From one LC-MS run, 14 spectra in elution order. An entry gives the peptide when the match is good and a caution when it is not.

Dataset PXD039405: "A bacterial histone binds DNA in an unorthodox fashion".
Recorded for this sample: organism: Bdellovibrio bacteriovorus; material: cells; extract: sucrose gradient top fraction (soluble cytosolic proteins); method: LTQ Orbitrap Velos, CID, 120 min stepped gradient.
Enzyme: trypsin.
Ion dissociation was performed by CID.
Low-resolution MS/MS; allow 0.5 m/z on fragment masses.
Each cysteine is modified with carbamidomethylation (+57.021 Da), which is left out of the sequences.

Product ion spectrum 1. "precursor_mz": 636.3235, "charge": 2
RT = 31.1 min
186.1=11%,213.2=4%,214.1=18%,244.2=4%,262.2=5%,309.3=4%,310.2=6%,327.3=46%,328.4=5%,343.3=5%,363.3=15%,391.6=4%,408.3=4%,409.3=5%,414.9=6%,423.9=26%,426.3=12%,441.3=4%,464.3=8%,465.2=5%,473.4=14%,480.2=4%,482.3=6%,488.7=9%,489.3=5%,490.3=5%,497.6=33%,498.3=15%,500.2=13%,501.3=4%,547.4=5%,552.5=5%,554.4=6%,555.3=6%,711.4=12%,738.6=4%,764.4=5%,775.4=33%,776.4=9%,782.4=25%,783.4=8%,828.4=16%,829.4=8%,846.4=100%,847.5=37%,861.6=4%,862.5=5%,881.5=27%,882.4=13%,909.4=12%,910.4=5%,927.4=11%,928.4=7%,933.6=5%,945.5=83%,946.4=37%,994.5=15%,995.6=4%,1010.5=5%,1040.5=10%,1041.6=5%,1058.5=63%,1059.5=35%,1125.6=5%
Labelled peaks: a2 186.1, b2 214.1, y2-H2O 244.2, y2 262.2, b3-H2O 309.3, b3-NH3 310.2, b3 327.3, y3 363.3, b4-H2O 408.3, b4-NH3 409.3, y7++ 423.9, b4 426.3, y8++ 473.4, b5-NH3 480.2, y4-H2O 482.3, y4 500.2, y4 13C 501.3, y6 775.4, y6 13C 776.4, y7-H2O 828.4, y7-H2O 13C 829.4, y7 846.4, y7 13C 847.5, a8 881.5, b8 909.4, b8 13C 910.4, y8-H2O 927.4, y8 945.5, y8 13C 946.4, b9 1010.5, y9-H2O 1040.5, y9 1058.5, y9 13C 1059.5, b10 1125.6
Rank 1: NVIVAM[Oxidation]QHTDK, probability 0.99
Molecular formula: C53H90N16O18S | Precursor error: -1.2 ppm | Precursor neutral mass: 1270.632 Da

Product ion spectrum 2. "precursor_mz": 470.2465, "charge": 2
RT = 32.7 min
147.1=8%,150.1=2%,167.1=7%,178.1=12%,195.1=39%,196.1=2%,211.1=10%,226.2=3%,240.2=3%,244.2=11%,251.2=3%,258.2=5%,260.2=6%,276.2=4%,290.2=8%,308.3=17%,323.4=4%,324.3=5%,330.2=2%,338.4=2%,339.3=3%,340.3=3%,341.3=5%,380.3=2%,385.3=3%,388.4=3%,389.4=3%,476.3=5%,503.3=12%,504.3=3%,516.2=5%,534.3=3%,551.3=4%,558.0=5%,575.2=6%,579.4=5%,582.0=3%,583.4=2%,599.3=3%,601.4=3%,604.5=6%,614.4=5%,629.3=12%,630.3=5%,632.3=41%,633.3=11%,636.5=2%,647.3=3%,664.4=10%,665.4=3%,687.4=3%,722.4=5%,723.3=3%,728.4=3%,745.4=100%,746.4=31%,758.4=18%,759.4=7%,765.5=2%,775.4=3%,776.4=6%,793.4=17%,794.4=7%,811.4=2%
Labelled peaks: y1 147.1, a2 167.1, b2-NH3 178.1, b2 195.1, y2 276.2, b3-H2O 290.2, b3 308.3, y3 389.4, y4 503.3, y4 13C 504.3, b5-NH3 534.3, b5 551.3, y5-H2O 614.4, y5 632.3, y5 13C 633.3, b6-NH3 647.3, b6 664.4, b6 13C 665.4, y6-NH3 728.4, y6 745.4, y6 13C 746.4, b7-H2O 775.4, b7-NH3 776.4, b7 793.4, b7 13C 794.4
Rank 1: GHLENLEK, probability 0.99
Molecular formula: C40H66N12O14 | Precursor error: -3.9 ppm | Precursor neutral mass: 938.478 Da

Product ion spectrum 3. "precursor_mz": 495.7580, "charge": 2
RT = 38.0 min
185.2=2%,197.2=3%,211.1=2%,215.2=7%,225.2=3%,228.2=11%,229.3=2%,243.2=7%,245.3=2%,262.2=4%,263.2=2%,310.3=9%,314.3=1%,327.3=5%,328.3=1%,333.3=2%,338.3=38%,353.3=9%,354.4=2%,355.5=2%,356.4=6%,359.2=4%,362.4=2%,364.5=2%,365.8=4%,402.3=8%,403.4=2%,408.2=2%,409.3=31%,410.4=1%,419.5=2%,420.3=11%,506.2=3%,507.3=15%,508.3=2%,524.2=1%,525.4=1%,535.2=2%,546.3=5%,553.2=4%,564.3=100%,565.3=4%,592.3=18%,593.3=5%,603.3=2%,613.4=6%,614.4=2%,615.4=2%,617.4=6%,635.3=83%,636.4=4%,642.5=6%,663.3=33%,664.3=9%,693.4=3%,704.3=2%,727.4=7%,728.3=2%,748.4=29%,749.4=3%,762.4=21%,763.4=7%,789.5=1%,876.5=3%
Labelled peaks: a2 215.2, b2-H2O 225.2, b2 243.2, y2 262.2, b3-H2O 338.3, b3 356.4, y4-H2O 402.3, y4-H2O 13C 403.4, b4-H2O 409.3, b4-H2O 13C 410.4, y4 420.3, y5 507.3, y5 13C 508.3, y6-H2O 546.3, y6 564.3, y6 13C 565.3, y7-H2O 617.4, y7 635.3, y7 13C 636.4, y8 748.4, y8 13C 749.4
Rank 1: EIIAGSSADK, probability 0.99
Molecular formula: C41H71N11O17 | Precursor error: -1.5 ppm | Precursor neutral mass: 989.501 Da

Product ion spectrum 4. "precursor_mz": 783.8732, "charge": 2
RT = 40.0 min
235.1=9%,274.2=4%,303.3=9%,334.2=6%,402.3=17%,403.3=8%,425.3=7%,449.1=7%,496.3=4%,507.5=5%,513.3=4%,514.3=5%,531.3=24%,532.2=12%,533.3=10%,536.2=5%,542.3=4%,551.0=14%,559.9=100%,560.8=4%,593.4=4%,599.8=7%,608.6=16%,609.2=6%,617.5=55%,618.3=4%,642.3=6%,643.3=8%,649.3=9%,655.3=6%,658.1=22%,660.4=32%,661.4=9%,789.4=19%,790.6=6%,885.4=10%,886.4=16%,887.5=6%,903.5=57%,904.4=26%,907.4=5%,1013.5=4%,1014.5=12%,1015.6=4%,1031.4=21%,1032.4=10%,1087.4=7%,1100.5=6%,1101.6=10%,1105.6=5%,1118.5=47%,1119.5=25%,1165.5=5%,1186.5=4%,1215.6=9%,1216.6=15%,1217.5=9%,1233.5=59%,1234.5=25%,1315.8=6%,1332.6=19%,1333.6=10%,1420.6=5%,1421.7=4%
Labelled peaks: b2 235.1, y2 303.3, b3 334.2, y3 402.3, b4 449.1, y4-H2O 513.3, y4-NH3 514.3, y4 531.3, b5 536.2, y9++ 559.9, y10++ 617.5, y5-H2O 642.3, y5-NH3 643.3, y5 660.4, y5 13C 661.4, y6 789.4, y6 13C 790.6, y7-H2O 885.4, y7-NH3 886.4, y7-NH3 13C 887.5, y7 903.5, y7 13C 904.4, b8 907.4, y8-H2O 1013.5, y8-NH3 1014.5, y8-NH3 13C 1015.6, y8 1031.4, y8 13C 1032.4, y9-H2O 1100.5, y9-NH3 1101.6, y9 1118.5, y9 13C 1119.5, b10 1165.5, y10-H2O 1215.6, y10-NH3 1216.6, y10-NH3 13C 1217.5, y10 1233.5, y10 13C 1234.5, y11 1332.6, y11 13C 1333.6, b12 1420.6, b12 13C 1421.7
Rank 1: AYVDSQNEEEVRK, probability 0.99
Molecular formula: C65H103N19O26 | Precursor error: -0.2 ppm | Precursor neutral mass: 1565.732 Da

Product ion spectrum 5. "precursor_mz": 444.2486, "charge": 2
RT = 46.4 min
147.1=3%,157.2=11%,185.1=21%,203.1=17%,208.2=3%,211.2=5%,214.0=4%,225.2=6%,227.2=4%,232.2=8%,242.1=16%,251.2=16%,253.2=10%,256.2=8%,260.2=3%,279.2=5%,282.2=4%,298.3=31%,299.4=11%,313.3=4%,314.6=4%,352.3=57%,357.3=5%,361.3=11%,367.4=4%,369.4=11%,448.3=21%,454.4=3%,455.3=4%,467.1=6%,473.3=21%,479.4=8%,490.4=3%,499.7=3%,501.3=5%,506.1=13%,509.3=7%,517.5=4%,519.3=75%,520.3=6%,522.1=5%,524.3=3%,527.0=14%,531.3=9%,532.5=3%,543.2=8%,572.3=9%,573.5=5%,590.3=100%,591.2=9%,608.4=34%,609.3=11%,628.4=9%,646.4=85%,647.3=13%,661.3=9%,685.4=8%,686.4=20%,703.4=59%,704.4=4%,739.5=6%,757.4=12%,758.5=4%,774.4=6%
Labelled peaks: a2 or y1-H2O 157.2, b2 185.1, y2 232.2, y5++ 260.2, b3 298.3, y7++ 352.3, y3 361.3, b4 369.4, y4 448.3, y5-H2O 501.3, b6-H2O 509.3, y5 519.3, y5 13C 520.3, y6-H2O 572.3, y6 590.3, y6 13C 591.2, a7 628.4, y7-NH3 686.4, y7 703.4, y7 13C 704.4
Rank 1: ALIAASEGR, probability 0.99
Molecular formula: C37H66N12O13 | Precursor error: -5.2 ppm | Precursor neutral mass: 886.483 Da

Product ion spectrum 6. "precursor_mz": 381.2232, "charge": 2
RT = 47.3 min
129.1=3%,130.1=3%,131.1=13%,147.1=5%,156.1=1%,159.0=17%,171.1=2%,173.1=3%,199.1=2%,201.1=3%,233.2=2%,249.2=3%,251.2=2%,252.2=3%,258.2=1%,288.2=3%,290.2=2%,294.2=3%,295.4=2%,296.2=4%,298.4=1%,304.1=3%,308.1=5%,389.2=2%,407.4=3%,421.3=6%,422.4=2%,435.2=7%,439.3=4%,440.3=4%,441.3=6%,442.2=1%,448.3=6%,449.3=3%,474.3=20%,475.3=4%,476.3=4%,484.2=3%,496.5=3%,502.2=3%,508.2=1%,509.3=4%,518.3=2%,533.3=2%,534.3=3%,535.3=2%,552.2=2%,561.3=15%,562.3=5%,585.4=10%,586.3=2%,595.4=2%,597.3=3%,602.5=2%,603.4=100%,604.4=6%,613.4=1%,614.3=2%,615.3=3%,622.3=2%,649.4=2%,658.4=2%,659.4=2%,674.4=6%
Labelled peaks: y1-H2O 129.1, a2 131.1, y1 147.1, b2 159.0, b3 288.2, y4 474.3, y4 13C 475.3, b5-H2O 484.2, b5 502.2, y5-H2O 585.4, b6-H2O 597.3, y5 603.4, y5 13C 604.4, b6 615.3, y6 674.4
Rank 1: SAETLLK, probability 0.99
Molecular formula: C33H60N8O12 | Precursor error: -1.6 ppm | Precursor neutral mass: 760.432 Da

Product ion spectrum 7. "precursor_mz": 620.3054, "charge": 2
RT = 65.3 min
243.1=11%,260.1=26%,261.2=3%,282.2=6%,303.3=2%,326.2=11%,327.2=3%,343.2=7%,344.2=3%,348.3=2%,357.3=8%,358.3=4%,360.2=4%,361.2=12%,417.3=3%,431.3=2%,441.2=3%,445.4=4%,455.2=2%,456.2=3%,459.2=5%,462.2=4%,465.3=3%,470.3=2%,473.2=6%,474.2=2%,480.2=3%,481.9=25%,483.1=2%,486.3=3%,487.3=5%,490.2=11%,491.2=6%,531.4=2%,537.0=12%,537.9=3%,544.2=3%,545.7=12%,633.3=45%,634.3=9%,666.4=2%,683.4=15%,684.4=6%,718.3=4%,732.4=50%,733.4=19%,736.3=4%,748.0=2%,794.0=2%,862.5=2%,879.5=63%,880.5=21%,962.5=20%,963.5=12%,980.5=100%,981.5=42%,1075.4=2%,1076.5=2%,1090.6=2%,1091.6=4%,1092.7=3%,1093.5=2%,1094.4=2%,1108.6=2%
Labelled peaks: b2-NH3 243.1, b2 260.1, y3 303.3, b3-H2O 343.2, b3 361.2, y4 417.3, a4 480.2, y9-H2O++ 481.9, y5-H2O 486.3, y5-NH3 487.3, b4-H2O 490.2, y6 633.3, y6 13C 634.3, b6-H2O 718.3, y7 732.4, y7 13C 733.4, b6 736.3, y8-NH3 862.5, y8 879.5, y8 13C 880.5, y9-H2O 962.5, y9-H2O 13C 963.5, y9 980.5, y9 13C 981.5, b10-H2O 1075.4, y10-H2O 1090.6, y10-NH3 1091.6, y10-NH3 13C 1092.7, b10 1093.5, y10 1108.6
Rank 1: MQTFVESNGVK, probability 0.99
Molecular formula: C53H86N14O18S | Precursor error: -0.2 ppm | Precursor neutral mass: 1238.596 Da

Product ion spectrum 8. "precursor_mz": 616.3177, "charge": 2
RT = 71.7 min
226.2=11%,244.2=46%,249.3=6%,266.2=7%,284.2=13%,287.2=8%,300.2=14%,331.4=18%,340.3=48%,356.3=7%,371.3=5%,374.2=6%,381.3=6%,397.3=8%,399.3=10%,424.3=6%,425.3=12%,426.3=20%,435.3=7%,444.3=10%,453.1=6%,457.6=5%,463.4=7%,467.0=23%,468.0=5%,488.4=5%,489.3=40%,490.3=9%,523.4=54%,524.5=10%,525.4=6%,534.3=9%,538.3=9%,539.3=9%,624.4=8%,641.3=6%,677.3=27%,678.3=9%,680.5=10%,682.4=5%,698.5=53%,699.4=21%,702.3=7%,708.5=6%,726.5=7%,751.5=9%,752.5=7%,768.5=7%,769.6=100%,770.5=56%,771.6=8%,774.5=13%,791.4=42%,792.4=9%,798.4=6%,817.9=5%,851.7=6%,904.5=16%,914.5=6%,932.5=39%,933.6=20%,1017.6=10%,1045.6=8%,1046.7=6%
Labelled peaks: y2-H2O 266.2, y2 284.2, b3 300.2, y3-H2O 381.3, y3 399.3, a4 435.3, b4 463.4, y8++ 467.0, y9++ 523.4, b5 534.3, y6-H2O 680.5, y6 698.5, y6 13C 699.4, y7-H2O 751.5, y7 769.6, y7 13C 770.5, y8-H2O 914.5, y8 932.5, y8 13C 933.6, y9 1045.6, y9 13C 1046.7
Rank 1: GEIYASVIDHK, probability 0.50; alternatively GELYASVIDHK, probability 0.50
Mass alone cannot separate the I and L versions.
Precursor neutral mass: 1230.621 Da

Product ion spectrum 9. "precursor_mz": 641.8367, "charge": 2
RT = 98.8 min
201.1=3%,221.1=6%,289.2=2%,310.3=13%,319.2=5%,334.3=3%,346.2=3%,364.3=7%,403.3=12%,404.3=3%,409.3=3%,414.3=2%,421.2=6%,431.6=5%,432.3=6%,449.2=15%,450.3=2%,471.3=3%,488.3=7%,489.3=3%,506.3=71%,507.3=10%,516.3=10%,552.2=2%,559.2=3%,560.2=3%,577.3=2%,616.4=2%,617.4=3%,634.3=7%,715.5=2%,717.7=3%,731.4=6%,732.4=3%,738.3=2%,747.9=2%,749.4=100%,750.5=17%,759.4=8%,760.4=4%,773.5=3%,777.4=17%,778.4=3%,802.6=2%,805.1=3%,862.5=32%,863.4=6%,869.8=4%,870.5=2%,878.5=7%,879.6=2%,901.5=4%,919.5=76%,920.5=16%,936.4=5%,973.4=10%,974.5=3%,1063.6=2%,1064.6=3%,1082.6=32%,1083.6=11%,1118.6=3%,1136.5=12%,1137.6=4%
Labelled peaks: b2 201.1, y2 310.3, b3-H2O 346.2, b3 364.3, b4-H2O 403.3, b4-H2O 13C 404.3, y3 409.3, b4 421.2, y4-H2O 488.3, y4 506.3, y4 13C 507.3, b5-H2O 516.3, y5 634.3, y6-H2O 731.4, y6 749.4, y6 13C 750.5, b7-H2O 759.4, b7 777.4, b7 13C 778.4, y7 862.5, y7 13C 863.4, y8-H2O 901.5, y8 919.5, y8 13C 920.5, b9 973.4, b9 13C 974.5, y9-H2O 1064.6, y9 1082.6, y9 13C 1083.6, b10-H2O 1118.6, b10 1136.5, b10 13C 1137.6
Rank 1: SLYGLDQPVYK, probability 0.99
Molecular formula: C60H91N13O18 | Precursor error: -1.3 ppm | Precursor neutral mass: 1281.659 Da

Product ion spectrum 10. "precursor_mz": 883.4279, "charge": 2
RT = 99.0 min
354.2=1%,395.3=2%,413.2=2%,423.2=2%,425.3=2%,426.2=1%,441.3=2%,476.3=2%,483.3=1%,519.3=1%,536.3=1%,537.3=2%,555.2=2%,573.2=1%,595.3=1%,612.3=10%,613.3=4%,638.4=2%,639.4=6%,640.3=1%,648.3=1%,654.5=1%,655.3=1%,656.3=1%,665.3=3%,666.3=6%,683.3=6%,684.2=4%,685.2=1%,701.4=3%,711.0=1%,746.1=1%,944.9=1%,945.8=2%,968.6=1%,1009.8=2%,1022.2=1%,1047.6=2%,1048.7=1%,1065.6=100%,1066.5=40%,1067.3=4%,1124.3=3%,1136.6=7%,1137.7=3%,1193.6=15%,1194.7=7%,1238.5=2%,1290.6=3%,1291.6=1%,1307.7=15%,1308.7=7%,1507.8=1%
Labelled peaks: b4-H2O 441.3, y4 476.3, b6-H2O 612.3, y5 639.4, y5 13C 640.3, b7-H2O 683.3, b7 701.4, y9-H2O 1047.6, y9-H2O 13C 1048.7, y9 1065.6, y9 13C 1066.5, y10 1136.6, y10 13C 1137.7, y11 1193.6, y11 13C 1194.7, y12 1307.7, y12 13C 1308.7
Rank 1: EESINGAPVTEYDLTK, probability 0.99
Molecular formula: C76H120N18O30 | Precursor error: -0.3 ppm | Precursor neutral mass: 1764.841 Da

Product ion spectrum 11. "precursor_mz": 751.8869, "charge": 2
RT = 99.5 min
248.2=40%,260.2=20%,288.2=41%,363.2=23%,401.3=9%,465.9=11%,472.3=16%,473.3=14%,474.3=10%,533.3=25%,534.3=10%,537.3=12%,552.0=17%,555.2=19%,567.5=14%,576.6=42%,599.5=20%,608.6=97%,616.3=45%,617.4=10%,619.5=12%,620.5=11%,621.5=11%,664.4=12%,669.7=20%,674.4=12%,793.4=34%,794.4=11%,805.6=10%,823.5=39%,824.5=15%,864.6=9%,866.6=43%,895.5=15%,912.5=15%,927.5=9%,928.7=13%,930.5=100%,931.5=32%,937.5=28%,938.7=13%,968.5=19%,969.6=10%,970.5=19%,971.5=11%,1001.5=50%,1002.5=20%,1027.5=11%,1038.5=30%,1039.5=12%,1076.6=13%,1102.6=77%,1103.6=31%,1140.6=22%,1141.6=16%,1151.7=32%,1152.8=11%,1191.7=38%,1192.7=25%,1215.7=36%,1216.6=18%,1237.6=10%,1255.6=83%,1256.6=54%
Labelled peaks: y2 248.2, a2 260.2, b2 288.2, y3 363.2, b3 401.3, y8++ 465.9, y5 533.3, y5 13C 534.3, y10++ 552.0, y11++ 608.6, y7 793.4, y7 13C 794.4, b7 823.5, b7 13C 824.5, y8-H2O 912.5, y8 930.5, y8 13C 931.5, b8 970.5, b8 13C 971.5, y9 1001.5, y9 13C 1002.5, b9 1027.5, y10 1102.6, y10 13C 1103.6, b10 1140.6, b10 13C 1141.6, y11 1215.7, y11 13C 1216.6, b11-H2O 1237.6, b11 1255.6, b11 13C 1256.6
Rank 1: TWLTAHIM[Oxidation]GIDTK, probability 0.99
Molecular formula: C67H107N17O20S | Precursor error: -0.4 ppm | Precursor neutral mass: 1501.759 Da

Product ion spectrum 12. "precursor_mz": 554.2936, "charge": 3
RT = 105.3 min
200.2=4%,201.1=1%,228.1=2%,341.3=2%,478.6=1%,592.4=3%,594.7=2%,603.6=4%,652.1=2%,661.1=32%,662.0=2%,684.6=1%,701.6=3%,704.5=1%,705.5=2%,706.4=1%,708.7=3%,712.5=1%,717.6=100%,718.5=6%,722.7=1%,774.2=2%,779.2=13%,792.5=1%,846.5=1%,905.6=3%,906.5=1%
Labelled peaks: a2 200.2, b3 341.3, y10++ 603.6, y11++ 661.1, b12++ 701.6, y12++ 717.6, y7 905.6, y7 13C 906.5
Rank 1: NLLDQATEHLHELK, probability 0.90
Molecular formula: C72H117N21O24 | Precursor error: +0.6 ppm | Precursor neutral mass: 1659.859 Da

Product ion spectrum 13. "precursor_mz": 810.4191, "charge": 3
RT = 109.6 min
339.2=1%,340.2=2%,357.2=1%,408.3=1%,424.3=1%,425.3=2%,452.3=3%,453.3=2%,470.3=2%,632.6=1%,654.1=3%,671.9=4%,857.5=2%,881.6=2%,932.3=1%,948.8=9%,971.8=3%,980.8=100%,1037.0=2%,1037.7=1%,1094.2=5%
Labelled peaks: b3 357.2, b4-H2O 452.3, b4 470.3, y17+++ 654.1, y7 857.5, y15++ 881.6, y17-H2O++ 971.8, y17++ 980.8, y18++ 1037.0, y19++ 1094.2
Rank 1: QNNIPTFPTQVGM[Oxidation]KPEEILEK, probability 0.90
Molecular formula: C107H173N27O35S | Precursor error: +1.9 ppm | Precursor neutral mass: 2428.235 Da

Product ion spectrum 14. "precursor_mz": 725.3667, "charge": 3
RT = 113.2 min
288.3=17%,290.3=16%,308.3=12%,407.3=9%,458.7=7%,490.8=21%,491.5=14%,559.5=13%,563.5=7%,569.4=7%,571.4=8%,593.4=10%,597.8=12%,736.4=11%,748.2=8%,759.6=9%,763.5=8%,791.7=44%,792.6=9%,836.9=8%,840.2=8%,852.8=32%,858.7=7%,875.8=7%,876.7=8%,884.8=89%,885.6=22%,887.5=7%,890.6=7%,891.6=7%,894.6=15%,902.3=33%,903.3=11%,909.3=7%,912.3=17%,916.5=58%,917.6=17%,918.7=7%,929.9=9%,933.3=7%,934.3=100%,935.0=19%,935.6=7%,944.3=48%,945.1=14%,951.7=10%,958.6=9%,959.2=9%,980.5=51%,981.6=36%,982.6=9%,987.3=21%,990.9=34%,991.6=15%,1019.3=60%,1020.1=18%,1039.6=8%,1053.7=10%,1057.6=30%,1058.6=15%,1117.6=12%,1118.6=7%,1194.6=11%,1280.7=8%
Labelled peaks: y2 288.3, b3-H2O 290.3, b3 308.3, b4 407.3, y8++ 490.8, y9++ 559.5, b5 593.4, b10++ 597.8, y6 736.4, y12++ 748.2, b7-H2O 763.5, y13++ 791.7, y14++ 884.8, b8 894.6, y15++ 934.3, b16-H2O++ 935.0, b16++ 944.3, y8 980.5, y8 13C 981.6, y16++ 990.9, y17++ 1019.3, b9-H2O 1039.6, b9 1057.6, b9 13C 1058.6, y9 1117.6, y9 13C 1118.6, b10 1194.6, y10 1280.7
Rank 1: HGIVWSTIYHPM[Oxidation]ATFELR, probability 0.99
Molecular formula: C101H148N26O26S | Precursor error: +0.2 ppm | Precursor neutral mass: 2173.078 Da